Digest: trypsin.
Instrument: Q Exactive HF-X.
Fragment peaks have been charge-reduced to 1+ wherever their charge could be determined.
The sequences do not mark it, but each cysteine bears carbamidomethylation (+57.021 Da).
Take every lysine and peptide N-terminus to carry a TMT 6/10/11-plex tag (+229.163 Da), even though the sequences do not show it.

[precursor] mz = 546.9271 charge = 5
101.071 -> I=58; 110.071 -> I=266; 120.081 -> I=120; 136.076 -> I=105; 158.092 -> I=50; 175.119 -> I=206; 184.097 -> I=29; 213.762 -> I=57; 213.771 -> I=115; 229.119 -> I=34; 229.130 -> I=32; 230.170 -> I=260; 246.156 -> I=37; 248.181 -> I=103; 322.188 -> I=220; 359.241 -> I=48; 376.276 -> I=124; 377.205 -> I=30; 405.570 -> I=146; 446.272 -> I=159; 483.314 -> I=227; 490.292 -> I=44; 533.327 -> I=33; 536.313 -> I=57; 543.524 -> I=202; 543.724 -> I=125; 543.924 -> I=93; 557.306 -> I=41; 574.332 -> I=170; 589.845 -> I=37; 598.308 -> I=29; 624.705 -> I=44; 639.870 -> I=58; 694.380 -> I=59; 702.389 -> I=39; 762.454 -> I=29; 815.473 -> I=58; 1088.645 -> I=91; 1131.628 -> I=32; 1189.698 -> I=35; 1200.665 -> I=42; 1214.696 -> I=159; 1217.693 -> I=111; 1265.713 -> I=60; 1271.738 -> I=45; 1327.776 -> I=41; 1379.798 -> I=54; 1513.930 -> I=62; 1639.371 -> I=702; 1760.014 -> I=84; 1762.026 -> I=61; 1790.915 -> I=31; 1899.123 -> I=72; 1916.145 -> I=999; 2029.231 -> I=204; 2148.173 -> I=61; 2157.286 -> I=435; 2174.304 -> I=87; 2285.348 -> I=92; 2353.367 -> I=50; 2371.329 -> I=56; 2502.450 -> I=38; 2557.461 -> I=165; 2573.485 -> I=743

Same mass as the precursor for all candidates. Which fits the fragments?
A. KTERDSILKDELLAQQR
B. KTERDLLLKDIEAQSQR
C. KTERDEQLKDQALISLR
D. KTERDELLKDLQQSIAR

Final answer: D, KTERDELLKDLQQSIAR.

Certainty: 99%
Explained peaks: 101.071: immonium Q | 158.092: y1-NH3 | 175.119: y1 | 229.130: y2-NH3 | 230.170: cleaved tag | 246.156: y2 | 359.241: y3 | 446.272: y4 | 536.313: b5-NH3(2+) | 543.524: prec-NH3(5+) | 543.724: prec-NH3(5+) M+1 | 543.924: prec-NH3(5+) M+2 | 557.306: y5-NH3 | 574.332: y5 | 702.389: y6 | 762.454: b13(3+) | 815.473: y7 | 1088.645: b5 | 1189.698: a6 | 1200.665: b6-NH3 | 1217.693: b6 | 1513.930: y11 | 1899.123: b10-NH3 | 1916.145: b10 | 2029.231: b11 | 2157.286: b12 | 2285.348: b13